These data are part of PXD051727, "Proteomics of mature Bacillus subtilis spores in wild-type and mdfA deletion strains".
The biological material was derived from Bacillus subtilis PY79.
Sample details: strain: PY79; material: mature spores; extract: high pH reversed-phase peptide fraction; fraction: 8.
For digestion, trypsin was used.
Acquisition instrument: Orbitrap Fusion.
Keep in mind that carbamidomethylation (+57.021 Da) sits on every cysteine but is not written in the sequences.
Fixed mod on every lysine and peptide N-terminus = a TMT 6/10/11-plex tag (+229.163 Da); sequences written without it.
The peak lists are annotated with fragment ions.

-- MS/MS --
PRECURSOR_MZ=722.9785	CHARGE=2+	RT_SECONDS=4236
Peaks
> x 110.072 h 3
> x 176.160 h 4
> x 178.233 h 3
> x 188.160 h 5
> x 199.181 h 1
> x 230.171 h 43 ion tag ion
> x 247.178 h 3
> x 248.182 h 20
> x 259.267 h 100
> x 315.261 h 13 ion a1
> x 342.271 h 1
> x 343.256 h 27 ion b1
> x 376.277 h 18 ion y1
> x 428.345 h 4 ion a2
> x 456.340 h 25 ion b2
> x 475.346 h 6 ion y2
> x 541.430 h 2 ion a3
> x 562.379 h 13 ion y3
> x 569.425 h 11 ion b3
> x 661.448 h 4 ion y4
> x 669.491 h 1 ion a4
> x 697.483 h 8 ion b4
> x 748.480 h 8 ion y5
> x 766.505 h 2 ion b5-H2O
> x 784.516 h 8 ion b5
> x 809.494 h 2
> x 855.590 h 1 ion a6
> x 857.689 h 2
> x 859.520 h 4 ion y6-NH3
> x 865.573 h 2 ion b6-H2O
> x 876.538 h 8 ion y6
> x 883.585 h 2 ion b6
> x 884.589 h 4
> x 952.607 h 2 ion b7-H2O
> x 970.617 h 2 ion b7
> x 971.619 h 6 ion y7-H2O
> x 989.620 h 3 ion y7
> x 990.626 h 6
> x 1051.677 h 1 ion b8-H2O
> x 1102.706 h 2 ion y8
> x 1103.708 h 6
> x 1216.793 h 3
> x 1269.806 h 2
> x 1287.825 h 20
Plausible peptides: {"LLIQSVSVK": "almost certain"}
Mods: only the fixed ones
Molecular formula: C61[13C]8H123N13[15N]2O17
Monoisotopic mass: 1443.9430 Da
Matched intensity: 55%
Cleavages seen: 8 of 8
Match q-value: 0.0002
Species: Bacillus subtilis
Measured neutral mass: 1443.942 Da